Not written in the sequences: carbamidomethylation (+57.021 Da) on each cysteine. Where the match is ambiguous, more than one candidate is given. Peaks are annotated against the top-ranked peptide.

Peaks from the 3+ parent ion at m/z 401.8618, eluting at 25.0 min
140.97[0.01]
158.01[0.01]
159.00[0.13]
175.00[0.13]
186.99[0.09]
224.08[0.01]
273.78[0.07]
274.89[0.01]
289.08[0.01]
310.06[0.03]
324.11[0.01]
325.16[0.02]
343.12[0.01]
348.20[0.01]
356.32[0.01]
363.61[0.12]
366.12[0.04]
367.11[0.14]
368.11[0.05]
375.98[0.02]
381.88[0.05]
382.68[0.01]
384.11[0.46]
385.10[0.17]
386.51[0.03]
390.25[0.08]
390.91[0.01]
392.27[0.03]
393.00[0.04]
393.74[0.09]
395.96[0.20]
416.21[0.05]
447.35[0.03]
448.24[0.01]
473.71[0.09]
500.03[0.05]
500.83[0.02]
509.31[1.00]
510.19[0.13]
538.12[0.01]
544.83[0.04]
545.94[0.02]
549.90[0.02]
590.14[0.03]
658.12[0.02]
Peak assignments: a2 159.00 | b2 186.99 | y4++ 273.78 | y2 310.06 | y9+++ 363.61 | parent-H2O+++ 395.96 | y6++ 416.21 | y3 447.35 | y3 isotope 448.24 | y7++ 473.71 | y8++ 509.31 | y9++ 544.83
Match: DAADREVHYK (prob. 99%)
PTMs: none; Formula: C51H78N16O18; Mass error: -3.7 ppm; Share of listed intensity explained: 52%; Bonds covered: 7 of 9; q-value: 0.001

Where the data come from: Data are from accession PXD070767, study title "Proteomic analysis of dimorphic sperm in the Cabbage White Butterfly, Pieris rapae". The material is from Pieris rapae rapae. Sample conditions: health: wild-caught adult male. Proteins were proteolysed with trypsin. MS instrument: Orbitrap Fusion Lumos | fragmentation: CID. Fragment tolerance: 0.5 m/z.